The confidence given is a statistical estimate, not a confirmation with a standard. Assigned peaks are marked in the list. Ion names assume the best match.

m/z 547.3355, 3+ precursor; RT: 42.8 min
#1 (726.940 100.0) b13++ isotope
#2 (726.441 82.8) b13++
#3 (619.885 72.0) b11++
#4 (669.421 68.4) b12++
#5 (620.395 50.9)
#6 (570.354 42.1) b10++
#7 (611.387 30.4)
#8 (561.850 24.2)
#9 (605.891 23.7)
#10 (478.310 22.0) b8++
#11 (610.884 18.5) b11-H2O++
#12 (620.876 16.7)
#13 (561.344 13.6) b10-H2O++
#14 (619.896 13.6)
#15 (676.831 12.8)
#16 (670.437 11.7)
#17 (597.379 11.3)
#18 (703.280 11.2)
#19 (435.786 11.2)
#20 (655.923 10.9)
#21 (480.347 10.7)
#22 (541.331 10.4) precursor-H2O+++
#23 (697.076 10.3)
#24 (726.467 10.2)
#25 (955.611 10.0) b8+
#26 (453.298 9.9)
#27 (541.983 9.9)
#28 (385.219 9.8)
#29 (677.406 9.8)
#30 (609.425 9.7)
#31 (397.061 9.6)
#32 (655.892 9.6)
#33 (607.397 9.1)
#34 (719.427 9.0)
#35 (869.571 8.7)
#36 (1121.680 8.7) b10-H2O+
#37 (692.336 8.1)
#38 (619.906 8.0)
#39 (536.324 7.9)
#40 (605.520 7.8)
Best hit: KPRLLLFSPSVVNLG
Chance of being right: 0.90
Competing matches: none close
Elemental formula: C77H130N20O19; Backbone bonds with an ion: 5 of 14; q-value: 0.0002; Precursor neutral mass: 1638.985 Da

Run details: This one is from Mus musculus. Sample conditions: material: liver; extract: endogenous peptide extract. No protease step here; the peptides were measured undigested. Data acquired on timsTOF HT.